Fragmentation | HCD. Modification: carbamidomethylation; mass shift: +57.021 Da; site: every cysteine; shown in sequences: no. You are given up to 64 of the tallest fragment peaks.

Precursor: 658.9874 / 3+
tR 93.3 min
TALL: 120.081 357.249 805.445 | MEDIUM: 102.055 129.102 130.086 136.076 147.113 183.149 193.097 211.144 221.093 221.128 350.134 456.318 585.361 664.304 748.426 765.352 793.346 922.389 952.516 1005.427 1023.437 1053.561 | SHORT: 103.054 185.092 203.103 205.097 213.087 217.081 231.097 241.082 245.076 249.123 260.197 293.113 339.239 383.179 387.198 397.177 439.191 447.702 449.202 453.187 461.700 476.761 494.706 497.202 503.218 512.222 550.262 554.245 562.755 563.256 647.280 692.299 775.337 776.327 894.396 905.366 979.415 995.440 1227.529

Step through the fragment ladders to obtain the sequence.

Neutral mass 1973.940 Da (precursor m/z 658.9874, 3+).

y series read C-terminus first; origin at water plus a proton (19.018):
y1 147.113: +128.095 = K
y2 260.197: +113.084 = L/I
y3 357.249: +97.052 = P
y4 456.318: +99.069 = V
y5 585.361: +129.043 = E
y6 748.426: +163.065 = Y
y7 805.445: +57.019 = G
y8 952.516: +147.071 = F
y9 1053.561: +101.045 = T
MH+ - last y ion: 921.39 = an unassigned stretch

b ladder, read from the N-terminal end, beginning with a proton (1.007):
b2 231.097: +230.090 = tentatively E + T, or M + V, order unknown
b3 387.198: +156.101 = R
b4 550.262: +163.064 = Y
b5 664.304: +114.042 = N
b6 793.346: +129.042 = E
b7 922.389: +129.043 = E
b8 1023.437: +101.048 = T
b10 1227.529: +204.092 = tentatively F + G, order unknown

Sequence with mass gaps: [230.090 Da]RYNEETFGYEVPLK. L stands for leucine or isoleucine, which have the same mass.

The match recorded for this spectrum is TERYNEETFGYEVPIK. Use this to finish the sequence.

The gap of 230.090 is TE, calculated 230.090.
Its calculated mass is 1973.937 Da, and the precursor gives 1973.940.

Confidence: 99%
Matched peaks:
m/z 102.06: imm. E
m/z 120.08: imm. F
m/z 129.10: y1-H2O
m/z 130.09: y1-NH3
m/z 136.08: imm. Y
m/z 147.11: y1
m/z 183.15: int. PI-CO
m/z 193.10: int. GY-CO
m/z 203.10: a2
m/z 205.10: int. FG
m/z 211.14: int. PI
m/z 213.09: b2-H2O
m/z 221.09: int. GY
m/z 221.13: int. TF-CO
m/z 231.10: b2
m/z 249.12: int. TF
m/z 260.20: y2
m/z 293.11: int. YE
m/z 339.24: y3-H2O
m/z 350.13: int. GYE
m/z 357.25: y3
m/z 387.20: b3
m/z 397.18: b6++
m/z 449.20: int. GYEV
m/z 453.19: b7-NH3++
m/z 456.32: y4
m/z 461.70: b7++
m/z 476.76: y8++
m/z 497.20: int. FGYE
m/z 503.22: b8-H2O++
m/z 512.22: b8++
m/z 550.26: b4
m/z 563.26: int. ERYN
m/z 585.36: y5
m/z 647.28: b5-NH3
m/z 664.30: b5
m/z 748.43: y6
m/z 765.35: a6
m/z 775.34: b6-H2O
m/z 776.33: b6-NH3
m/z 793.35: b6
m/z 805.45: y7
m/z 894.40: a7
m/z 905.37: b7-NH3
m/z 922.39: b7
m/z 952.52: y8
m/z 995.44: a8
m/z 1005.43: b8-H2O
m/z 1023.44: b8
m/z 1053.56: y9
m/z 1227.53: b10